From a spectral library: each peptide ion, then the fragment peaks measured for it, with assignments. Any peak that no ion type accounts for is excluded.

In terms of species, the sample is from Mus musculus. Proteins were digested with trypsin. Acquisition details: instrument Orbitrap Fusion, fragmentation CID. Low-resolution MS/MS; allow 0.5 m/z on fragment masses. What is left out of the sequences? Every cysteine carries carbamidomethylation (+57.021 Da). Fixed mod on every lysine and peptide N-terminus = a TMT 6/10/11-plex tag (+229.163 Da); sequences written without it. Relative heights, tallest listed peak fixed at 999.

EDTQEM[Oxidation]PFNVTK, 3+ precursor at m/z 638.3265
-----
718.97:999 "b_10^2+"
477.46:771 "y_2"
979.52:323 "b_6"
690.49:197 "y_4"
917.60:176 "y_6-NH3"
934.79:154 "y_6"
376.40:148 "y_1"
576.51:119 "y_3"
490.42:106 "b_6^2+"
359.30:70 "b_1"
541.36:68 "y_7^2+"
612.43:63 "b_8^2+"
686.39:62 "b_4-NH3"
673.52:53 "y_4-NH3"
691.42:44 "y_4 13C"
-----
Certainty: 0.99

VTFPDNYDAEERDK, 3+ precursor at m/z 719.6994
-----
488.98:999 "y_6^2+"
684.99:954 "y_9^2+"
789.55:846 "b_5"
1181.70:740 "b_8"
376.38:659 "y_1"
577.56:516 "b_3"
915.03:494 "y_13^2+"
388.83:325 "y_4^2+"
329.27:301 "b_1"
891.62:197 "b_13^2+"
491.38:163 "y_2"
1182.77:150 "b_8 13C"
630.46:128 "y_3-NH3"
713.91:126 "precursor-H2O^3+"
430.26:115 "b_2"
864.57:111 "y_12^2+"
903.56:106 "b_6"
976.57:99 "y_6"
324.23:97 "y_3^2+"
473.33:91 "y_2-H2O"
559.46:83 "b_3-H2O"
782.20:79 "y_11-H2O^2+"
492.39:67 "y_2 13C"
301.40:67 "a_1"
-----
Certainty: 0.99